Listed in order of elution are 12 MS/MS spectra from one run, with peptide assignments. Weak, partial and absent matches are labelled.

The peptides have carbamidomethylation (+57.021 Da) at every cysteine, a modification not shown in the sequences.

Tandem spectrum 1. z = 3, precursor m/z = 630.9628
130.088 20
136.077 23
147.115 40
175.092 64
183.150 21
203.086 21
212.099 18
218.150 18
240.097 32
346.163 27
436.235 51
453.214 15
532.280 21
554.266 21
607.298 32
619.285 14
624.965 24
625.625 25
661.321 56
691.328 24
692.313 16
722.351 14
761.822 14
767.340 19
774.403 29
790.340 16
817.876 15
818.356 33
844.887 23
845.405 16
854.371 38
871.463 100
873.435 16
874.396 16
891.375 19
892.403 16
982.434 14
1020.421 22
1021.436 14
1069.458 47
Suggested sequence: QQISDHISQSCGSGQMK, probability 90%
Modified residues: only the fixed ones
Monoisotopic mass: 1889.8360 Da
Fragment matches: 130.088 (y1-NH3) | 147.115 (y1) | 240.097 (b2-NH3) | 346.163 (b6-H2O^2+) | 554.266 (b5-H2O) | 607.298 (y6) | 691.328 (b6-H2O) | 692.313 (b6-NH3) | 817.876 (y15^2+) | 892.403 (b8-NH3) | 1069.458 (y10)

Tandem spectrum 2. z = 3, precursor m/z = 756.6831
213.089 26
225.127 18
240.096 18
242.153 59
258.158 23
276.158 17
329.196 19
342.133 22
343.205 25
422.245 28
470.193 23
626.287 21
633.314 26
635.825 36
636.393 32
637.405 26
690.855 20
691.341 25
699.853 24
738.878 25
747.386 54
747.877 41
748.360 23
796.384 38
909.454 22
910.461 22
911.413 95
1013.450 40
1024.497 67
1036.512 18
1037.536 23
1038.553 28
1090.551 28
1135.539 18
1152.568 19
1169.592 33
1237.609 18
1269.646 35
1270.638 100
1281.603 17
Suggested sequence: DTHKPGEMPYVCQVCQYR, probability 60% or something else, probability 40%
Fragment matches: no ion series assigned

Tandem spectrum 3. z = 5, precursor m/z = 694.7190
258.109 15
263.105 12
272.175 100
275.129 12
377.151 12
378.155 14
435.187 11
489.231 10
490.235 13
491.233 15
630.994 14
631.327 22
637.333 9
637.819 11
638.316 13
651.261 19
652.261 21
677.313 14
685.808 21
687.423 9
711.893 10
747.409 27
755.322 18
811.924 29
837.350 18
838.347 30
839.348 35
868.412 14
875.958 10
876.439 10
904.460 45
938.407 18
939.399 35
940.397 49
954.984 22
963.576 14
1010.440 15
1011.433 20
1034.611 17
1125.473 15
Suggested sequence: HHWMYNATSYHHSYEDTGLLCIHASADPR, probability 60% or something else, probability 40%
Fragment matches: 272.175 (y2) | 275.129 (b2) | 378.155 (b5^2+) | 435.187 (b6^2+) | 755.322 (b5) | 940.397 (b7)

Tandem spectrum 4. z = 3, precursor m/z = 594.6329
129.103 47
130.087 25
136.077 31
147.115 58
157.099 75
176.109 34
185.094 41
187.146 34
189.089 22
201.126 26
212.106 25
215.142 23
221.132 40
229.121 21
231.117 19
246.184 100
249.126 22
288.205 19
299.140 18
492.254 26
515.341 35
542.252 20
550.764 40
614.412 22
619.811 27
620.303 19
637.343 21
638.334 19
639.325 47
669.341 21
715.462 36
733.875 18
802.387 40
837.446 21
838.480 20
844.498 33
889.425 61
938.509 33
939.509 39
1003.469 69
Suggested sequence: DTVEVALEDKGDSTFR, probability 60% or something else, probability 40%
Fragment matches: 189.089 (a2) | 492.254 (y4-H2O) | 619.811 (y11^2+) | 669.341 (y12^2+)

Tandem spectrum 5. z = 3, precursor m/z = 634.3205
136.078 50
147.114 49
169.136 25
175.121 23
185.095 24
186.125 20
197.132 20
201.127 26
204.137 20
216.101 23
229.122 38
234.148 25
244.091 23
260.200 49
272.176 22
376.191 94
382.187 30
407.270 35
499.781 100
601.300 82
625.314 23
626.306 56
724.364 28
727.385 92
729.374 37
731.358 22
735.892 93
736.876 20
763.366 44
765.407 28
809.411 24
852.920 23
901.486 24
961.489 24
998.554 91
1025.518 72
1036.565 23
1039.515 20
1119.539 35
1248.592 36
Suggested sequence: VPSGVNVEGAEVHGFSMGK, probability 90%
Modified residues: none
Monoisotopic mass: 1899.9149 Da
Fragment matches: 147.114 (y1) | 169.136 (a2) | 186.125 (y2-H2O) | 197.132 (b2) | 204.137 (y2) | 382.187 (y7^2+) | 601.300 (y18^3+) | 626.306 (y6) | 731.358 (b15-H2O^2+) | 763.366 (y7) | 809.411 (y16^2+) | 852.920 (y17^2+) | 1039.515 (b11) | 1119.539 (y11) | 1248.592 (y12)

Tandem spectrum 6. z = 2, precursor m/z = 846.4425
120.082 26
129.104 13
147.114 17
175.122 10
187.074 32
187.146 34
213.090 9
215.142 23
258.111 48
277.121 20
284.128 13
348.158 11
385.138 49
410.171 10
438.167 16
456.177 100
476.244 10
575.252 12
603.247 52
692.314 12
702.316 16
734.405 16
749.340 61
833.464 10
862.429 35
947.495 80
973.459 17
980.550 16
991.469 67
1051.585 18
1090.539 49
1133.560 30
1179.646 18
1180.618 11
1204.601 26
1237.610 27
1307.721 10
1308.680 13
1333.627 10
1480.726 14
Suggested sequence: DPATQQAFVFGQNLR, probability 90%
Modified residues: none
Monoisotopic mass: 1690.8427 Da
Fragment matches: 120.082 (imm. F) | 175.122 (y1) | 213.090 (b2) | 284.128 (b3) | 734.405 (y6) | 833.464 (y7) | 980.550 (y8) | 1051.585 (y9) | 1179.646 (y10) | 1307.721 (y11)

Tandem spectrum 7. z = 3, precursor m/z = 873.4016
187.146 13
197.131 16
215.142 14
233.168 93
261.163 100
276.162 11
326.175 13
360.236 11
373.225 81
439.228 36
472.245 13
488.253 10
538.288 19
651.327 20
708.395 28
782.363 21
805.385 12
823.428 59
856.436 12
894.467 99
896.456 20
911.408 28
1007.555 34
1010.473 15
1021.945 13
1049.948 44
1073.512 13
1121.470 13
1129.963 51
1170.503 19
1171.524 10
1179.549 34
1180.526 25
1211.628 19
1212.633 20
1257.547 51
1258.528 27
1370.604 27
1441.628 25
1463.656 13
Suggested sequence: LFVCGGFDGSHAISCVEMYDPTR, probability 99%
Modified residues: only the fixed ones
Monoisotopic mass: 2617.1400 Da
Fragment matches: 233.168 (a2) | 261.163 (b2) | 276.162 (y2) | 360.236 (b3) | 373.225 (y3) | 488.253 (y4) | 651.327 (y5) | 782.363 (y6) | 911.408 (y7) | 1010.473 (y8) | 1049.948 (y19^2+) | 1121.470 (y20-NH3^2+) | 1129.963 (y20^2+) | 1170.503 (y9) | 1257.547 (y10) | 1370.604 (y11) | 1441.628 (y12)

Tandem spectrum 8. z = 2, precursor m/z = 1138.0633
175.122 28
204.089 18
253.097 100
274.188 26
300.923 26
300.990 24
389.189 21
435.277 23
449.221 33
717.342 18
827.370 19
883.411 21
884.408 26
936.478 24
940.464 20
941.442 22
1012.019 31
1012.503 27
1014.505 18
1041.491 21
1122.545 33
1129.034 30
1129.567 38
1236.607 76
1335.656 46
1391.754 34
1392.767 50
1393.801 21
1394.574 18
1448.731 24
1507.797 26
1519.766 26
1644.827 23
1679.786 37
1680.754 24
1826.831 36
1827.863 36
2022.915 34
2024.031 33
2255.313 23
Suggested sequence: DHPVFCALVNGEGEVTDFLR, probability 99%
Modified residues: only the fixed ones
Monoisotopic mass: 2274.0739 Da
Fragment matches: 175.122 (y1) | 253.097 (b2) | 435.277 (y3) | 449.221 (b4) | 827.370 (b7) | 936.478 (y8) | 1012.019 (y18^2+) | 1122.545 (y10) | 1129.034 (parent-H2O^2+) | 1236.607 (y11) | 1335.656 (y12) | 1448.731 (y13) | 1519.766 (y14) | 1679.786 (y15)

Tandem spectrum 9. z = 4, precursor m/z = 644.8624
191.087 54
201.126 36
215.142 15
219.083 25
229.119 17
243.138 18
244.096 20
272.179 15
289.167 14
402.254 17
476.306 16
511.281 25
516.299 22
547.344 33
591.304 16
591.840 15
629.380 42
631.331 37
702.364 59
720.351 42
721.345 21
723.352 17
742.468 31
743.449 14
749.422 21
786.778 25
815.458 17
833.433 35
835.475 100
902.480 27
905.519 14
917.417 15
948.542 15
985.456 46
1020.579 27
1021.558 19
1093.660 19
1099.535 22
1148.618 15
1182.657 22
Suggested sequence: SMLDIVEHDLLKPHLPSVTYLR, probability 60% or something else, probability 40%
Fragment matches: 191.087 (a2) | 219.083 (b2) | 591.840 (y10^2+) | 786.778 (y20^3+) | 835.475 (y7) | 948.542 (y8) | 1182.657 (y10)

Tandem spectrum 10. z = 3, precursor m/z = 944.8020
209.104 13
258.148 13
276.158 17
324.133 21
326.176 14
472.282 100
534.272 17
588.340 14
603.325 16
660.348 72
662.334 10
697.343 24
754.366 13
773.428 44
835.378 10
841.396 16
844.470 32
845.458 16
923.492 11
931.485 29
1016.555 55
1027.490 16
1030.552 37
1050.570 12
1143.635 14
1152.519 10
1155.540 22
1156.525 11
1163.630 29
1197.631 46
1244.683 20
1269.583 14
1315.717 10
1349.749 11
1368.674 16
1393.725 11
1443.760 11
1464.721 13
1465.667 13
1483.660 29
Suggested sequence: AHDPLYGSWQGGVDWFATAIGMPVEK, probability 99%
Modified residues: none
Monoisotopic mass: 2831.3377 Da
Fragment matches: 209.104 (b2) | 258.148 (y2-H2O) | 276.158 (y2) | 324.133 (b3) | 326.176 (int. DPL) | 472.282 (y4) | 534.272 (b5) | 603.325 (y5) | 660.348 (y6) | 697.343 (b6) | 754.366 (b7) | 773.428 (y7) | 835.378 (b15^2+) | 841.396 (b8) | 844.470 (y8) | 1016.555 (y10) | 1027.490 (b9) | 1155.540 (b10) | 1163.630 (y11) | 1269.583 (b12) | 1368.674 (b13) | 1464.721 (y13) | 1465.667 (b14-H2O) | 1483.660 (b14)

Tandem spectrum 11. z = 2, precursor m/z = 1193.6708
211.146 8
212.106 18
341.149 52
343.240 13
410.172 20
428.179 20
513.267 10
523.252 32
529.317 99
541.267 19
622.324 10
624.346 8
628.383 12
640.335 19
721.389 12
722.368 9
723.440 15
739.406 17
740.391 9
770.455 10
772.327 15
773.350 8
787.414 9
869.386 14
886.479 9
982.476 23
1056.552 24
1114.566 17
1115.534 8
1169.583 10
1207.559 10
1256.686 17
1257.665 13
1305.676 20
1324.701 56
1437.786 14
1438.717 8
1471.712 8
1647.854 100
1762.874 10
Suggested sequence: VVPNESIPIIPIPDDMEAIPVK, probability 60% or something else, probability 40%
Fragment matches: 343.240 (y3) | 721.389 (b7-H2O) | 722.368 (b7-NH3) | 739.406 (b7) | 1114.566 (y10) | 1324.701 (y12) | 1437.786 (y13)

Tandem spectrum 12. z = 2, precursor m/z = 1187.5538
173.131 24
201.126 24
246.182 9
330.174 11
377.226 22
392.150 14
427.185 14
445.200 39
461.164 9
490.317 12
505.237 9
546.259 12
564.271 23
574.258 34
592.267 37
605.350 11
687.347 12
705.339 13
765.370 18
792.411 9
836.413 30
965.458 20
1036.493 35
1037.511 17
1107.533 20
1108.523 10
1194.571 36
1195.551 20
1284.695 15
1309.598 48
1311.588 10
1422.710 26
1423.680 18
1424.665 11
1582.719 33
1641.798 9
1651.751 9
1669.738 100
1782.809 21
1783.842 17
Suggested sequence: SIEDFISCLDSAAEACDIMVK, probability 99%
Modified residues: only the fixed ones
Monoisotopic mass: 2373.0538 Da
Fragment matches: 173.131 (a2) | 201.126 (b2) | 246.182 (y2) | 330.174 (b3) | 377.226 (y3) | 392.150 (int. EDF) | 427.185 (b4-H2O) | 445.200 (b4) | 490.317 (y4) | 505.237 (int. IEDF) | 564.271 (a5) | 574.258 (b5-H2O) | 592.267 (b5) | 605.350 (y5) | 687.347 (b6-H2O) | 705.339 (b6) | 765.370 (y6) | 836.413 (y7) | 965.458 (y8) | 1036.493 (y9) | 1107.533 (y10) | 1194.571 (y11) | 1309.598 (y12) | 1582.719 (y14) | 1651.751 (y15-H2O) | 1669.738 (y15) | 1782.809 (y16)

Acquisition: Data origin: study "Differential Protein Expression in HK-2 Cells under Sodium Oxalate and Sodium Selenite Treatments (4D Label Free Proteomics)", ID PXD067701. Source species: Homo sapiens. Digestion was done with trypsin. Setup: Q Exactive, HCD.